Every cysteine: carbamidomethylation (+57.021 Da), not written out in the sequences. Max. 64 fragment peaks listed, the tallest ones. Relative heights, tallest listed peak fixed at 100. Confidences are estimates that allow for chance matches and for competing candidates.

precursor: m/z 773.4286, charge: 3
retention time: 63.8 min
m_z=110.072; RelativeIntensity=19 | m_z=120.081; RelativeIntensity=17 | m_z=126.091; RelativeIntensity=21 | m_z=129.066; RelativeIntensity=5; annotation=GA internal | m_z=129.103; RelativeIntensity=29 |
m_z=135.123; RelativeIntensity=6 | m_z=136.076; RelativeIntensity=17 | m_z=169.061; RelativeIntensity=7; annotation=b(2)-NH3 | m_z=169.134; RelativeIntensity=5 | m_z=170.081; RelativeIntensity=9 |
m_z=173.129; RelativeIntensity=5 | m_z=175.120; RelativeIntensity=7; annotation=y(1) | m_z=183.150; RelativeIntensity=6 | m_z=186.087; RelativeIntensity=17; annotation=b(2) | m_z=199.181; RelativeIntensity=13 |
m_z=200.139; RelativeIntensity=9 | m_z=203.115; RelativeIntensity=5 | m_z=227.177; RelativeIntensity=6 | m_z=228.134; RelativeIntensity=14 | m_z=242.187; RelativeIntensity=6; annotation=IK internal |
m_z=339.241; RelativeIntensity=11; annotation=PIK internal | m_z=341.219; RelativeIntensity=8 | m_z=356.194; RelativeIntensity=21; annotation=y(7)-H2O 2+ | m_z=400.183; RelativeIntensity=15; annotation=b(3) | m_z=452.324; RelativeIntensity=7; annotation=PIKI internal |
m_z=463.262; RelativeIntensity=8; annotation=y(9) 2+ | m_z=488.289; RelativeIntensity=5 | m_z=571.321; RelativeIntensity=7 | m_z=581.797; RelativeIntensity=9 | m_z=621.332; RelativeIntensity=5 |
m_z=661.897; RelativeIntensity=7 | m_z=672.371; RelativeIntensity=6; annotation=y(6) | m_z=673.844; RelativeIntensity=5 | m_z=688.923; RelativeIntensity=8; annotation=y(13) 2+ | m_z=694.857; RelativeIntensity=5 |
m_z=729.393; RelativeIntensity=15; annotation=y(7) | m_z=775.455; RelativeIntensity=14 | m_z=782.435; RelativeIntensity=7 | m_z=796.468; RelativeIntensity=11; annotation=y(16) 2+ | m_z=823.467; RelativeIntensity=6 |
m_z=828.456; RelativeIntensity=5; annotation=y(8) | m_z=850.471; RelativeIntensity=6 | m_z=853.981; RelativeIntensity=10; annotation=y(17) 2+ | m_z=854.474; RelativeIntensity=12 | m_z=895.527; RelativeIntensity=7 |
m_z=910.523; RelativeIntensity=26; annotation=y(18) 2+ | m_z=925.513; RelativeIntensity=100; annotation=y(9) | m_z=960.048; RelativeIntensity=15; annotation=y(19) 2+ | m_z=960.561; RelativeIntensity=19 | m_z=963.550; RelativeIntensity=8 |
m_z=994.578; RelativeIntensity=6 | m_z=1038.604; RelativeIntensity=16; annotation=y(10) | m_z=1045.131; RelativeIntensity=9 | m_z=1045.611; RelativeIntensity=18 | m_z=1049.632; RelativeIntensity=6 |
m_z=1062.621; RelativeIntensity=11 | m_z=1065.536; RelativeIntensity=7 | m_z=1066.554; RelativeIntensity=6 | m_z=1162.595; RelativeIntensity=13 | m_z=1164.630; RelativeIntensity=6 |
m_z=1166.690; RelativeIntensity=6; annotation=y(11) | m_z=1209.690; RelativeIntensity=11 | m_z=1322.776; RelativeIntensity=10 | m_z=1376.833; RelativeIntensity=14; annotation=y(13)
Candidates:
- GQK[+86.0004]VLDSGAPIKIPVGPETLGR	0.99
Modifications: malonylation on K3; Formula: C102H172N28O33; Monoisotopic mass: 2317.2642 Da; Explained intensity: 45%; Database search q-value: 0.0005; Protein: ATP synthase F(1) complex catalytic subunit beta, mitochondrial (Atp5f1b, P56480); Observed mass: 2317.264 Da

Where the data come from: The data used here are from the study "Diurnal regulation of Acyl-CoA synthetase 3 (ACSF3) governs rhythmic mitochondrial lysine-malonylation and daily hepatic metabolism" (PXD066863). The biological material was derived from Mus musculus. Conditions of this sample: material: liver; genotype: Acsf3 knockdown (sh-Acsf3); time: 21 hour; extract: anti-malonyl-lysine antibody enrichment; spike-in: heavy SILAC liver reference mix. Digestion was done with trypsin. Fragmentation was carried out by HCD, with Orbitrap Exploris 480 as the instrument.